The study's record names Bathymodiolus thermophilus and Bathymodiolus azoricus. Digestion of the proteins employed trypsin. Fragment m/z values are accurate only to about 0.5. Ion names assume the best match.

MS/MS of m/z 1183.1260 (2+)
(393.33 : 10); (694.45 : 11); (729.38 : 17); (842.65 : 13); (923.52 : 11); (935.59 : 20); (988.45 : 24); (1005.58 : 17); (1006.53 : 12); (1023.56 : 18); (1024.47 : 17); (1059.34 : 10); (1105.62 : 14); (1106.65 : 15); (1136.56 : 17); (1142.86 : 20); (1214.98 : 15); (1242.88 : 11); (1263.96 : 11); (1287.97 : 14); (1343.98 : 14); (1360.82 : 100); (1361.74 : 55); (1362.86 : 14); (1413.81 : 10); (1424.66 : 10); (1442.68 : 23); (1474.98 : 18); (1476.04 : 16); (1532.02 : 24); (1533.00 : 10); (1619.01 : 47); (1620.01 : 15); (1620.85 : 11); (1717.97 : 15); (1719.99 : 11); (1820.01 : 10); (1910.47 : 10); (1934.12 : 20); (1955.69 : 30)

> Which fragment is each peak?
{"393.33": "y3 +VFK", "694.45": "y6 +TSI", "935.59": "y8 +QI", "1105.62": "y10 +GL", "1263.96": "y12 +GT", "1360.82": "y13 +P", "1474.98": "y14 +N", "1532.02": "y15 +G", "1619.01": "y16 +S", "1717.97": "y17 +V", "1023.56": "y21²⁺", "1059.34": "y22²⁺ +A", "1005.58": "b11", "729.38": "b8-H2O", "988.45": "b11-NH3", "1413.81": "b16-NH3", "1006.53": "b11 isotope", "1361.74": "y13 isotope", "1476.04": "y14 isotope", "1533.00": "y15 isotope", "1620.01": "y16 isotope"}

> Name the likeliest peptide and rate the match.
  TM(ox)ALGGTVSGNPGTGLQITSIVFK, confident

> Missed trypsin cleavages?
No site was missed.

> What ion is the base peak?
The ion y13 gives the peak at m/z 1360.82; it corresponds to the last 13 residues (PGTGLQITSIVFK), charge 1+.

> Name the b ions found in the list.
b11.